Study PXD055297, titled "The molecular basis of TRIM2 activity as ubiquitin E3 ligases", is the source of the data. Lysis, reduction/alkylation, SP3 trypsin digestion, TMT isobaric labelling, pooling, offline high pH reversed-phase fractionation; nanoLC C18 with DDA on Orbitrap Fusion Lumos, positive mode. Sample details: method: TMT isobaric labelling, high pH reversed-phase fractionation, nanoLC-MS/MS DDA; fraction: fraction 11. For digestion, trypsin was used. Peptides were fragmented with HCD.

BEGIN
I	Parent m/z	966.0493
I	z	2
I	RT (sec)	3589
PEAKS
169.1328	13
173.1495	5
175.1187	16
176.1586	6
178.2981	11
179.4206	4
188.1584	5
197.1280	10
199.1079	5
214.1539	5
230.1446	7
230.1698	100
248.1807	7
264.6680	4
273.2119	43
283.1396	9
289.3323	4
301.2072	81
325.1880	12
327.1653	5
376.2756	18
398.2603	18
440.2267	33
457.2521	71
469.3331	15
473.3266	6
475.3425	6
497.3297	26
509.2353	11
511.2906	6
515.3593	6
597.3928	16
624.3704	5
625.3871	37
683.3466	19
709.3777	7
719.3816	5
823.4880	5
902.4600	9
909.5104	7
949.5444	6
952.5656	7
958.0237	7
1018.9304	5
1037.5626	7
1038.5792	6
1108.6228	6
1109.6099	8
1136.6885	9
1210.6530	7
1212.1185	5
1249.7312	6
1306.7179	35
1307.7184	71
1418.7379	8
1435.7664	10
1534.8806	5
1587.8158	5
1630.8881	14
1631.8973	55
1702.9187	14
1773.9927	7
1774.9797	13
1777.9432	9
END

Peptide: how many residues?
The peptide has 17 residues.

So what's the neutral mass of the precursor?
Applying (m/z − 1.00728) × 2 yields 1930.084 Da.

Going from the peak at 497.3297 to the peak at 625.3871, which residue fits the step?
The residue mass of glutamine (Q) is 128.0586, which matches the gap of 128.0574.

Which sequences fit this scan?
(tmt)-APVQPTAGALLPEPGQR
Assignment confidence: confident, 99%

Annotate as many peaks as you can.
230.1698 (whole tag); 301.2072 (b1); 457.2521 (y4); 273.2119 (a1); 625.3871 (b4); 1306.7179 (y13); 440.2267 (y4-NH3); 497.3297 (b3); 683.3466 (y6); 398.2603 (b2); 175.1187 (y1); 597.3928 (a4); 469.3331 (a3); 1630.8881 (y16); 169.1328 (int. PV-CO); 325.1880 (int. PVQ); 509.2353 (int. PEPGQ); 197.1280 (int. PV); 283.1396 (int. PGQ); 909.5104 (y8); 709.3777 (y14-NH3++); 511.2906 (int. PTAGAL); 327.1653 (int. QPT); 823.4880 (b6); 199.1079 (int. PT)

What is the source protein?
Homeobox protein Hox-B4 (Hoxb4, P10284, Mus musculus), residues 92 to 108.

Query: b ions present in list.
b1, b2, b3, b4 and b6.

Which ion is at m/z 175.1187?
The identity of the m/z 175.1187 peak is y1: the last residue (R), charge 1+.